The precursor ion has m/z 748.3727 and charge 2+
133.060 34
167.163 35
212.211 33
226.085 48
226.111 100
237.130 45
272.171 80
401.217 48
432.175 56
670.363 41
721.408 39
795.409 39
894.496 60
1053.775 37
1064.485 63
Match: TYEAHVEHKEPR
Estimated probability: 0.90
Modified residues: none; Formula: C65H98N20O21; Calculated monoisotopic mass: 1494.7215 Da; Precursor mass error: +6.2 ppm; Measured neutral mass: 1494.731 Da; Order not shown by the fragments: T1-H5, E7-K9, P11-R12
Fragment assignments: y2 at 272.171, y7 at 894.496, y3 at 401.217, y6 at 795.409

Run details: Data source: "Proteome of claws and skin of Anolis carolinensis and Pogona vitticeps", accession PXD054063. Species in the dataset: Anolis carolinensis and Pogona vitticeps. Sample details: material: back skin. Peptides were produced with trypsin as the protease. Mass spectrometer Orbitrap Exploris 480, fragmentation HCD.